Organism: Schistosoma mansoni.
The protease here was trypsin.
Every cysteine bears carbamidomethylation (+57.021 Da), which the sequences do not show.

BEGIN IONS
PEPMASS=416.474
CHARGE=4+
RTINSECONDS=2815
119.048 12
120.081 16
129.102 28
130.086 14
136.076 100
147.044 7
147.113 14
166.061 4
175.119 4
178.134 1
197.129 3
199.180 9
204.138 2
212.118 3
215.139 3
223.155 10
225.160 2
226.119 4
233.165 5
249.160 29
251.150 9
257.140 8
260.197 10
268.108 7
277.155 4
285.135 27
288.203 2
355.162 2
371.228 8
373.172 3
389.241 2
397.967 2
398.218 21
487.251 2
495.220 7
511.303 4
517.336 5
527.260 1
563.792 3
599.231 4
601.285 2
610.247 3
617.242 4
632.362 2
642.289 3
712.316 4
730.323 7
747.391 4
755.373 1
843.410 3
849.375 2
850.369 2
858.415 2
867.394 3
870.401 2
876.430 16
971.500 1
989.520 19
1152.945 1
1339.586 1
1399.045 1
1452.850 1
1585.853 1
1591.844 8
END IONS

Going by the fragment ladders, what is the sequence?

The precursor's neutral mass is 1661.867 Da, given m/z 416.474 and charge 4+.

The y ladder begins at 19.018 (water plus a proton) and is read from the C-terminus:
y1 147.113: +128.095 = K
y2 260.197: +113.084 = L/I
y3 389.241: +129.044 = E
y4 517.336: +128.095 = K
y5 632.362: +115.026 = D
y6 747.391: +115.029 = D
y7 876.430: +129.039 = E
y8 989.520: +113.090 = L/I
Whole peptide (MH+) minus the last y ion: 673.35 = an unassigned stretch

That gives (673.35 Da)LEDDKELK; these steps do not settle the rest. Read L as L or I.

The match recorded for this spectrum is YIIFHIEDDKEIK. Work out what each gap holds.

673.35 Da is YIIFH, whose residues add up to 673.359.
The whole peptide comes to 1661.866 Da, against 1661.867 measured.

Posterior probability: 0.99
Fragment annotation: 120.08 is F immonium, 129.10 is y1-H2O, 130.09 is y1-NH3, 136.08 is Y immonium, 147.11 is y1, 223.16 is internal HI-CO, 249.16 is a2, 251.15 is internal HI, 257.14 is internal FH-CO, 260.20 is y2, 277.16 is b2, 285.14 is internal FH, 355.16 is internal DKE-H2O, 371.23 is y3-H2O, 373.17 is internal DKE, 389.24 is y3, 398.22 is internal IFH, 495.22 is internal HIED, 511.30 is internal IIFH, 517.34 is y4, 527.26 is internal FHIE, 563.79 is y9^2+, 632.36 is y5, 747.39 is y6, 858.42 is y7-H2O, 876.43 is y7, 971.50 is y8-H2O, 989.52 is y8